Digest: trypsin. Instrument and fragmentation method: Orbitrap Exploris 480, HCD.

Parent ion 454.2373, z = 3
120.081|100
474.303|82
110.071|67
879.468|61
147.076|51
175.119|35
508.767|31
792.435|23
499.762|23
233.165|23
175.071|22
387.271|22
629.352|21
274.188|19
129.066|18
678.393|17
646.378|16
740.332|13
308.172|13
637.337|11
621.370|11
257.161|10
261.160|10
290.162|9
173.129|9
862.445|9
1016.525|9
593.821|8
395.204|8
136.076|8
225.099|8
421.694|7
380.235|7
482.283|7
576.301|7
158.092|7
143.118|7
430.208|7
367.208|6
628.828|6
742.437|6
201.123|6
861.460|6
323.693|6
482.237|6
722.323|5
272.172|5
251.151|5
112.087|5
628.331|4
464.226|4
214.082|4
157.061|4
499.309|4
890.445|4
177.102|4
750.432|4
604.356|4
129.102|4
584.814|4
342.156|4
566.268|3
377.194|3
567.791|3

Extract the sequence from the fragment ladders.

Neutral precursor mass: 1359.690 Da, from m/z 454.2373 at charge 3+.

For the y series, read from the C-terminus and start from water plus a proton (19.018):
y1 175.119: +156.101 = R
y2 274.188: +99.069 = V
y3 387.271: +113.083 = L/I
y4 474.303: +87.032 = S
y5 621.370: +147.067 = F
y6 678.393: +57.023 = G
y7 792.435: +114.042 = N
y8 879.468: +87.033 = S
y9 1016.525: +137.057 = H
From the last y ion to the intact peptide (MH+): 344.17 = an unresolved gap

From the N-terminus, the b series, with one proton (1.007) as its origin:
b2 175.071: +174.064 = perhaps S + S
b(n) 482.237: +307.166 = an unresolved gap
b(n) 740.332: +258.095 = perhaps E + E

The complement of y 1016.525 lies 170.11 from b 175.071: maybe A + V, or G + L/I; order not shown

Result: {174.064}{170.11}HSNGFSLVR, incomplete where a mass is shown. I and L are not distinguished.

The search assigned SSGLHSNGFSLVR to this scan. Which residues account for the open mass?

SS accounts for the 174.064 gap (calc. 174.064).
GL accounts for the 170.11 gap (calc. 170.106).
The whole peptide comes to 1359.690 Da, against 1359.690 measured.

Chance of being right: 99%
Marked peaks: 175.119 = y1, 274.188 = y2, 387.271 = y3, 474.303 = y4, 621.370 = y5, 678.393 = y6, 792.435 = y7, 879.468 = y8, 1016.525 = y9, 508.767 = y9^2, 593.821 = y11^2, 637.337 = y12^2, 175.071 = b2, 482.237 = b5, 342.156 = b7^2, 740.332 = b8, 158.092 = y1-NH3, 257.161 = y2-NH3, 861.460 = y8-H2O, 862.445 = y8-NH3, 499.762 = y9-H2O^2, 584.814 = y11-H2O^2, 628.331 = y12-H2O^2, 628.828 = y12-NH3^2, 157.061 = b2-H2O, 214.082 = b3-H2O, 464.226 = b5-H2O, 722.323 = b8-H2O, 147.076 = a2, 173.129 = SL-CO internal, 201.123 = SL internal, 225.099 = HS internal, 251.151 = LH internal, 308.172 = GLH internal, 395.204 = SGLH internal, 110.071 = imm. H, 112.087 = imm. R-NH3, 120.081 = imm. F